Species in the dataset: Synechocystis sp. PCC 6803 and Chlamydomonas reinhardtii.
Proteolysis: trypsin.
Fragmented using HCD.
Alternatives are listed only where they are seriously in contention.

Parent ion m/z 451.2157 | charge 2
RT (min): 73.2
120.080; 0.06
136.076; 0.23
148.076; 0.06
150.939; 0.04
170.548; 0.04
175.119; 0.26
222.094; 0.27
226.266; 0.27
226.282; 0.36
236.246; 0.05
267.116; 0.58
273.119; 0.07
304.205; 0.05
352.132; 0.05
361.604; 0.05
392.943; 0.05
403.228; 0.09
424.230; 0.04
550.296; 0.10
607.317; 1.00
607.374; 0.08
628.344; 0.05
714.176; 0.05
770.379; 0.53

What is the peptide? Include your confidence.
* MYGFLDR 99%

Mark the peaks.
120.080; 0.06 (immonium F)
136.076; 0.23 (immonium Y)
148.076; 0.06 (none)
150.939; 0.04 (none)
170.548; 0.04 (none)
175.119; 0.26 (y1)
222.094; 0.27 (none)
226.266; 0.27 (none)
226.282; 0.36 (none)
236.246; 0.05 (none)
267.116; 0.58 (a2)
273.119; 0.07 (y2-NH3)
304.205; 0.05 (none)
352.132; 0.05 (b3)
361.604; 0.05 (none)
392.943; 0.05 (none)
403.228; 0.09 (y3)
424.230; 0.04 (none)
550.296; 0.10 (y4)
607.317; 1.00 (y5)
607.374; 0.08 (none)
628.344; 0.05 (none)
714.176; 0.05 (none)
770.379; 0.53 (y6)

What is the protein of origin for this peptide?
Large ribosomal subunit protein uL5c (rpl5, Q8HTL1, Chlamydomonas reinhardtii), residues 97 to 103.

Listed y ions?
y1, y3, y4, y5 and y6.

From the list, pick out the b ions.
b3.